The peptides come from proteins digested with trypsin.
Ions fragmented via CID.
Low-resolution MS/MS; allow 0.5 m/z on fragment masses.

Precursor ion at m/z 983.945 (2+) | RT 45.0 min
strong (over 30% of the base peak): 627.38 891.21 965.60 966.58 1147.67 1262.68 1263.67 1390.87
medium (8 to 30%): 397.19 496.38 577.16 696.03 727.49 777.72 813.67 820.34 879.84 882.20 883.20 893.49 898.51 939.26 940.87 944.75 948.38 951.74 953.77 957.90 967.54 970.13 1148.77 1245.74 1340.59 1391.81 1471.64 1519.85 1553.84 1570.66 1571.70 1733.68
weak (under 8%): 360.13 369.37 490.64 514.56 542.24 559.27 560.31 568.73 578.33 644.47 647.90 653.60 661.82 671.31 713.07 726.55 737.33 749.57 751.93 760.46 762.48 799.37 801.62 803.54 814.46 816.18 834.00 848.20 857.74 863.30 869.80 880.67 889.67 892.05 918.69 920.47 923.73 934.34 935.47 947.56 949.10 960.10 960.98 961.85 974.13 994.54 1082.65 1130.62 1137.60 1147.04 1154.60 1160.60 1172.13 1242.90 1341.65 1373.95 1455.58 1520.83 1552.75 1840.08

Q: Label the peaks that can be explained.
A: 397.19 = y3+; 496.38 = y4+; 627.38 = y5+; 726.55 = y6+; 813.67 = y7+; 1147.67 = y10+; 1262.68 = y11+; 1390.87 = y12+; 696.03 = y12++; 1519.85 = y13+; 760.46 = y13++; 834.00 = y14++; 891.21 = y15++; 948.38 = y16++; 577.16 = b5+; 820.34 = b7+; 1154.60 = b10+; 1340.59 = b12+; 1471.64 = b13+; 1570.66 = b14+; 1733.68 = b15+; 1130.62 = y10-NH3+; 882.20 = y15-H2O++; 559.27 = b5-H2O+; 803.54 = b7-NH3+; 1137.60 = b10-NH3+; 1552.75 = b14-H2O+; 578.33 = b5+ 13C; 1148.77 = y10+ 13C; 1263.67 = y11+ 13C; 1341.65 = b12+ 13C; 1391.81 = y12+ 13C; 1520.83 = y13+ 13C; 1571.70 = b14+ 13C

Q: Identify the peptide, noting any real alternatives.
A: ADNFEKDGNYSVMVYSK
How sure: high, 99%

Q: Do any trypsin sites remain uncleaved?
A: missed=1; after K6.

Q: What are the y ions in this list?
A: y3, y4, y5, y6, y7, y10, y11, y12, y13, y14, y15 and y16.

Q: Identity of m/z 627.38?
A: m/z 627.38 is identified as y5+, representing the last 5 residues (MVYSK), charge 1+.